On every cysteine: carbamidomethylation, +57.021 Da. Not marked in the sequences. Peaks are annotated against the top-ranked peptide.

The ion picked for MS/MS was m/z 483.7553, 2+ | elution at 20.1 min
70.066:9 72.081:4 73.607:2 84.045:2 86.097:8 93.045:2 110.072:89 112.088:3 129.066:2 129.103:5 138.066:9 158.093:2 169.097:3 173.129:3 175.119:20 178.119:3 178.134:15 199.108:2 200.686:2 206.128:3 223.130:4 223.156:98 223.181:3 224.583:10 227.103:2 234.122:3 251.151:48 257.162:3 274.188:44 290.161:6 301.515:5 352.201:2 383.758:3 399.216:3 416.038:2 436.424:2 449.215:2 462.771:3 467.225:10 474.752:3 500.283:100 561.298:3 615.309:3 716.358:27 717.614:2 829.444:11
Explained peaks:
175.12,y1+ +R
274.19,y2+ +V
500.28,y4+ +PE
615.31,y5+ +D
716.36,y6+ +T
829.44,y7+ +I
251.15,b2+ +HI
352.20,b3+ +T
467.23,b4+ +D
158.09,y1-NH3+
257.16,y2-NH3+
449.22,b4-H2O+
223.16,a2+
474.75,p-H2O++
199.11,int. PE-CO
227.10,int. PE
70.07,imm(P)
72.08,imm(V)
84.05,imm(E-H2O)
86.10,imm(L/I)
110.07,imm(H)
112.09,imm(R-NH3)
Candidate peptides:
  HITDPEVR - 99%
Mods: none
Molecular formula: C41H67N13O14
Precursor mass error: +3.1 ppm
Order not shown by the fragments: P5-E6

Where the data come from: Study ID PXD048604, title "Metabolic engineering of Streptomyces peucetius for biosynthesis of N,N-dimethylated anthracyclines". The sample originates from Streptomyces peucetius subsp. caesius. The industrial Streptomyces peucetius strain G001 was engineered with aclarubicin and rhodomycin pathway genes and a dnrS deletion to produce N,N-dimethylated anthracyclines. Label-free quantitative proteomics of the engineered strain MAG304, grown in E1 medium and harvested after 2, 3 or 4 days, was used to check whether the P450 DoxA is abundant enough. Peptides were produced with trypsin as the protease. Data were collected with HCD fragmentation on Q Exactive HF.